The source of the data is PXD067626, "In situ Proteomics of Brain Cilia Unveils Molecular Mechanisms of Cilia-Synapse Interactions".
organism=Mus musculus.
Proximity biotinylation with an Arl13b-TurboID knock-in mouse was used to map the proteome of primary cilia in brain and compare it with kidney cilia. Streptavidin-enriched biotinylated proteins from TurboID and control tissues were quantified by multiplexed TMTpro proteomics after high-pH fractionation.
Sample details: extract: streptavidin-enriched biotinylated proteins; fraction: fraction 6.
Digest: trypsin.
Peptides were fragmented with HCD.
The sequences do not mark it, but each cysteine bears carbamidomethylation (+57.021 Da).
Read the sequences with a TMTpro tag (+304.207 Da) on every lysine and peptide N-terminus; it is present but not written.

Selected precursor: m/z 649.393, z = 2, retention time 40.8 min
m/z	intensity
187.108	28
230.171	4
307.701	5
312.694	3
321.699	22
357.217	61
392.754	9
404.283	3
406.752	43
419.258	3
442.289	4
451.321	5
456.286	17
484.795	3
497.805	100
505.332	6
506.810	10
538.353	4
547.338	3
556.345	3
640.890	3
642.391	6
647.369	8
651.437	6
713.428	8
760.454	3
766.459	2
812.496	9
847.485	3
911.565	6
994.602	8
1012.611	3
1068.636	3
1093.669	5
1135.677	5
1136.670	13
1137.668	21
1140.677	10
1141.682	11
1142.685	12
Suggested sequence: VTHAVVTVPA
Est. probability: 0.99
PTMs: only the fixed ones
Chemical formula: C53[13C]7H101N13[15N]2O16
Calculated mass: 1296.7726 Da
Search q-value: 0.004
Protein: Endoplasmic reticulum chaperone BiP (Hspa5, P20029)
Protein positions: 166-175
Protein's organism: Mus musculus
Fragment ions: 187.108 = y2+, 404.283 = b1+, 406.752 = b5++, 456.286 = b6++, 497.805 = b7-H2O++, 505.332 = b2+, 506.810 = b7++, 547.338 = b8-H2O++, 556.345 = b8++, 642.391 = b3+, 713.428 = b4+, 812.496 = b5+, 911.565 = b6+, 994.602 = b7-H2O+, 1012.611 = b7+, 1093.669 = b8-H2O+